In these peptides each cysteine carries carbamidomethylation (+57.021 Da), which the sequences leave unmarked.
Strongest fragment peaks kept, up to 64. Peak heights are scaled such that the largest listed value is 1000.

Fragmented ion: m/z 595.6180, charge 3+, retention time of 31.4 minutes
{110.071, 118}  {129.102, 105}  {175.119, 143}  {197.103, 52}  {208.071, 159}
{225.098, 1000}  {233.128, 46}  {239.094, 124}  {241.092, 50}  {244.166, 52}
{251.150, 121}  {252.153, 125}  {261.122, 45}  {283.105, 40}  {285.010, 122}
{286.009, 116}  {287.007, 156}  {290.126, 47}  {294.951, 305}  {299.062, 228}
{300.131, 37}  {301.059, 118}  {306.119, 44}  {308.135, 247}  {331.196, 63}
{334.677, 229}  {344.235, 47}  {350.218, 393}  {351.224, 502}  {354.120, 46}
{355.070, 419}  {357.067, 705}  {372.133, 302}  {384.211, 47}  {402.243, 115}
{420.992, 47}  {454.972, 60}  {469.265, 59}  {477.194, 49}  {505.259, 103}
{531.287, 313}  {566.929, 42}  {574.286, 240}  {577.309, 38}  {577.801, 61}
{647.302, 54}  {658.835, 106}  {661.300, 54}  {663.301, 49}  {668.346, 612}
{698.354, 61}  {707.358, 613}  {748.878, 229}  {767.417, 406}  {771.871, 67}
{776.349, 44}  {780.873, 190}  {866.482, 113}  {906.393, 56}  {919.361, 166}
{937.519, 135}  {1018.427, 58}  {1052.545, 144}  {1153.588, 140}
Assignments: {"175.119": "y1 +R", "402.243": "y3 +VQ", "531.287": "y4 +E", "668.346": "y5 +H", "334.677": "y5²⁺", "767.417": "y6 +V", "384.211": "y6²⁺", "866.482": "y7 +V", "937.519": "y8 +A", "469.265": "y8²⁺", "1052.545": "y9 +D", "1153.588": "y10 +T", "658.835": "y11²⁺ +Y", "707.358": "y12²⁺ +P", "780.873": "y13²⁺ +M(ox)", "225.098": "b2 +SH", "372.133": "b3 +M(ox)", "919.361": "b8", "1018.427": "b9 +V", "698.354": "y12-H2O²⁺", "748.878": "y13-CH4SO²⁺", "771.871": "y13-H2O²⁺", "308.135": "b3-CH4SO", "354.120": "b3-H2O", "197.103": "a2", "574.286": "p-CH4SO³⁺", "233.128": "internal PY-CO", "261.122": "internal PY", "477.194": "internal PYTD", "647.302": "internal PYTDAV", "110.071": "imm. H"}
Peptide candidates:
#1 SHM(ox)PYTDAVVHEVQR (0.99)
Mods: oxidation on M3 | Chemical formula: C76H117N23O25S | Theoretical neutral mass: 1783.8312 Da | Error: +0.6 ppm | Backbone bonds with an ion: 12 of 14 | Neutral mass: 1783.832 Da | Order taken from the database: S1-H2, V13-Q14

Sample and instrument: The material is from Homo sapiens. The enzyme used for digestion was trypsin. Fragmentation used: HCD.